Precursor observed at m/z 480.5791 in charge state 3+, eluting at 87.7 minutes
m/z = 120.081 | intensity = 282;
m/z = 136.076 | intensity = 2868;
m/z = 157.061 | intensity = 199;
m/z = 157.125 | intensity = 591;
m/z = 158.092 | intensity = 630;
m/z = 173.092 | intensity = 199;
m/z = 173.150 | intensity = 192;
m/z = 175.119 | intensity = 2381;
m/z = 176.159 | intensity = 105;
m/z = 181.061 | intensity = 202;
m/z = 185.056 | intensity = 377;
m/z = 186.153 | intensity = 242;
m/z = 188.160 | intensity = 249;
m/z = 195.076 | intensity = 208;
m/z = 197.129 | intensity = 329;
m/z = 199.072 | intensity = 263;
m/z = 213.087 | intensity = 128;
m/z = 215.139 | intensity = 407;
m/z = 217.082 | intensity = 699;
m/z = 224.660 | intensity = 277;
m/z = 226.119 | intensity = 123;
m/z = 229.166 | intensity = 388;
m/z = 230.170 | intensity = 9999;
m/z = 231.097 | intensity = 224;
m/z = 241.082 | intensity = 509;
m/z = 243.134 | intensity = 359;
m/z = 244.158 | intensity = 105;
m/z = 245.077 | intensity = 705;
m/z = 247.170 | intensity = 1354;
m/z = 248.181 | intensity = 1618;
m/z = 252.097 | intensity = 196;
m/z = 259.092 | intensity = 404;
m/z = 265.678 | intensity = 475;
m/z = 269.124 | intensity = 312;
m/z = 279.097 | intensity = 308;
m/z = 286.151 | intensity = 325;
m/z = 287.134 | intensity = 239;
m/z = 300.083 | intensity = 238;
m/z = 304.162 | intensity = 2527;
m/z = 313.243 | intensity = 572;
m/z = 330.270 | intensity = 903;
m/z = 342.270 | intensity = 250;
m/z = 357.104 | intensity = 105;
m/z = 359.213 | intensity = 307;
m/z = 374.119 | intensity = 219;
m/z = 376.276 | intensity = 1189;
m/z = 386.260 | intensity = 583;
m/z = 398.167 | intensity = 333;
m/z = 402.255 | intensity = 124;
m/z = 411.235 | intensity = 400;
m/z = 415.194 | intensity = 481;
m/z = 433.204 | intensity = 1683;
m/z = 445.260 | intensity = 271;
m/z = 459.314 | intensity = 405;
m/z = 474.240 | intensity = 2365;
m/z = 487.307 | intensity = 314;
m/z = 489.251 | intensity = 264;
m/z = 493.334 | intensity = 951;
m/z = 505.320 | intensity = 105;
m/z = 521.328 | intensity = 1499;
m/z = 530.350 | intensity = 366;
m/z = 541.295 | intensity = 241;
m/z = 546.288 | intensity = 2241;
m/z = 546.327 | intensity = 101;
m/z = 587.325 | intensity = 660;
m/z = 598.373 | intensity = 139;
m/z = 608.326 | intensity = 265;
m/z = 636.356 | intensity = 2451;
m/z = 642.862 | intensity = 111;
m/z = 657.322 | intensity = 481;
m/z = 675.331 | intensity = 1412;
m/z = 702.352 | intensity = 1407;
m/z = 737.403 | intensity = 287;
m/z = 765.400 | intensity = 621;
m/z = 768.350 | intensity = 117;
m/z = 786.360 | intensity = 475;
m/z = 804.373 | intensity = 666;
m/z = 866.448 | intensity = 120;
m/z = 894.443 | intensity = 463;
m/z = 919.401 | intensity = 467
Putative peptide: K[TMT6plex]YDEELEER
Assignment confidence: strong
Formula: C59[13C]4H99N14[15N]O23 | Calculated mass: 1438.7143 Da | Precursor mass error: +0.8 ppm | Share of listed intensity explained: 66% | Source protein: Transgelin (TAGLN, Q01995) | Position in protein: 21-29 | Organism: Homo sapiens | Order not shown by the fragments: K1-Y2
Fragment matches: 175.119 is y1; 304.162 is y2; 433.204 is y3; 546.288 is y4; 675.331 is y5; 804.373 is y6; 919.401 is y7; 521.328 is b2; 636.356 is b3; 765.400 is b4; 894.443 is b5; 158.092 is y1-NH3; 286.151 is y2-H2O; 287.134 is y2-NH3; 415.194 is y3-H2O; 657.322 is y5-H2O; 786.360 is y6-H2O; 330.270 is a1; 493.334 is a2; 737.403 is a4; 866.448 is a5; 215.139 is int EL-CO; 217.082 is int DE-CO; 231.097 is int EE-CO; 241.082 is int EE-H2O; 243.134 is int EL; 245.077 is int DE; 259.092 is int EE; 279.097 is int YD; 374.119 is int DEE; 136.076 is Y immonium; 230.170 is whole tag

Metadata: Species of origin: Homo sapiens. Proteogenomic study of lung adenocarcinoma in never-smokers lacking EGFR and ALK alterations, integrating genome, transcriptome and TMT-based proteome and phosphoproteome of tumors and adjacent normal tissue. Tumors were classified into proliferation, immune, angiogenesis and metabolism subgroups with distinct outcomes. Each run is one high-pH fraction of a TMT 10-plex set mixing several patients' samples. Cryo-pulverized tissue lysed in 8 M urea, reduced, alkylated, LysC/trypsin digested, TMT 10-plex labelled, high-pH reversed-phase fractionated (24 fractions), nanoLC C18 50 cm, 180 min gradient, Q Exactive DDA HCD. Proteolysis was carried out with trypsin. Tandem mass spectra were obtained on Q Exactive by means of HCD fragmentation.